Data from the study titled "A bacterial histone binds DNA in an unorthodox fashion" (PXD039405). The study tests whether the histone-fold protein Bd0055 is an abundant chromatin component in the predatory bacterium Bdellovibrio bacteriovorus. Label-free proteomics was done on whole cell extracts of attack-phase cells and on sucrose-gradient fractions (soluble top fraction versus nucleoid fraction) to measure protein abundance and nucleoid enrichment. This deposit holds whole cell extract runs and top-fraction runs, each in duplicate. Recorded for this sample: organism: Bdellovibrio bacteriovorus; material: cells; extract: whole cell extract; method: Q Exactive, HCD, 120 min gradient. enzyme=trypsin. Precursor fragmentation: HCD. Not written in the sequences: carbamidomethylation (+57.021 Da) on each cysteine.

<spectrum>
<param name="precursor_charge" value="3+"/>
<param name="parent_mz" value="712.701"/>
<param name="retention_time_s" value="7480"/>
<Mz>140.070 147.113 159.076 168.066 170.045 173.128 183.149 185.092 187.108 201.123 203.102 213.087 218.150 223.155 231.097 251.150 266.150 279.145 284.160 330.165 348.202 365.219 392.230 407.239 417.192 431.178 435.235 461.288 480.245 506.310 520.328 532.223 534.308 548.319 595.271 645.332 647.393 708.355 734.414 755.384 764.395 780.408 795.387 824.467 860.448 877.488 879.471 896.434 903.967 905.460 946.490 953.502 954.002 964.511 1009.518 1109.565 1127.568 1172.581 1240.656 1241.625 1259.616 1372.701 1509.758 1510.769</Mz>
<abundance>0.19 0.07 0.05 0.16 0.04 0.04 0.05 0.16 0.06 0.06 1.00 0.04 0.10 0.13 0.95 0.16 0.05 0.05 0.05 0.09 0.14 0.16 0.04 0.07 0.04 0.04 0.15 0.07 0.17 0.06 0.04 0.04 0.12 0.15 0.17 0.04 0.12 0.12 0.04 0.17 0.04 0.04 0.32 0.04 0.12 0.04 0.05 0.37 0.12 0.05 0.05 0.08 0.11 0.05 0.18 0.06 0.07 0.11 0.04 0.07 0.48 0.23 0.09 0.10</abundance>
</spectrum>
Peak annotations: 147.11 y1 +K | 218.15 y2 +A | 365.22 y3 +F | 480.25 y4 +D | 595.27 y5 +D | 708.36 y6 +L | 795.39 y7 +S | 896.43 y8 +T | 1009.52 y9 +L | 1172.58 y10 +Y | 1259.62 y11 +S | 1372.70 y12 +I | 1509.76 y13 +H | 755.38 y13^2 | 860.45 y15^2 +PI | 903.97 y16^2 +S | 953.50 y17^2 +V | 231.10 b2 +TE | 330.17 b3 +V | 764.40 b7 | 964.51 b9 +IS | 1127.57 b10 +Y | 1240.66 b11 +L | 201.12 y2-NH3 | 213.09 b2-H2O | 946.49 b9-H2O | 1109.57 b10-H2O | 203.10 a2 | 185.09 int(SP) | 187.11 int(VS) | 223.16 int(IH-CO) | 251.15 int(IH) | 266.15 int(VSP-H2O) | 284.16 int(VSP) | 348.20 int(PIH) | 431.18 int(SLDD) | 435.24 int(SPIH) | 461.29 int(PIHI) | 548.32 int(PIHIS) | 954.00 y17^2 iso1 | 1510.77 y13 iso1
Candidate: TEVSPIHISYLTSLDDFAK (99%)
Elemental formula: C97H150N22O32
Explained intensity: 82%
Bonds covered: 16 of 18
From protein: PilZ domain-containing protein (B9G79_01000, A0A1Z3N439)
Location: 14-32
Species: Bdellovibrio bacteriovorus
Residues the ladder does not order: T1-E2, P5-I6